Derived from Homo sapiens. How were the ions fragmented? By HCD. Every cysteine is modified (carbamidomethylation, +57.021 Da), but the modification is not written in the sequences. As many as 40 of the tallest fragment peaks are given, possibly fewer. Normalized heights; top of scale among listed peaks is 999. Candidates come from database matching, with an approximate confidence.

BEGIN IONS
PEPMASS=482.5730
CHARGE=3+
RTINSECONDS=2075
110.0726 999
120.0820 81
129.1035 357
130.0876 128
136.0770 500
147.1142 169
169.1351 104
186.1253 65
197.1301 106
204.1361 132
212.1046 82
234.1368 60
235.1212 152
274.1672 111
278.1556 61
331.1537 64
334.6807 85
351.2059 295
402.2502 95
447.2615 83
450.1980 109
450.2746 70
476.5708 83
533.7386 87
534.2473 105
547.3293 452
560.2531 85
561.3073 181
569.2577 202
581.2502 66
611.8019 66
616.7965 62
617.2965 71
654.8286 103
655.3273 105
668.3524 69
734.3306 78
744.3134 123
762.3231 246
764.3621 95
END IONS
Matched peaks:
147.1142 y1 +K
204.1361 y2 +G
351.2059 y3 +F
450.2746 y4 +V
547.3293 y5 +P
274.1672 y5++
654.8286 y11++
235.1212 b2 +HP
762.3231 b6
450.1980 b7++ +H
129.1035 y1-H2O
130.0876 y1-NH3
186.1253 y2-H2O
331.1537 b3-H2O
581.2502 b5-H2O
744.3134 b6-H2O
734.3306 a6
476.5708 precursor-H2O+++
169.1351 int(PV-CO)
197.1301 int(PV)
212.1046 int(PN)
110.0726 imm. H
120.0820 imm. F
136.0770 imm. Y
655.3273 y11++ M+1
Putative peptide: HPNSYYHPVFGK [very strong]
Modifications: none
Monoisotopic mass: 1444.6888 Da
Share of listed intensity explained: 77%
Bond coverage: 8 of 11
Measured neutral mass: 1444.697 Da
Order taken from the database: N3-Y6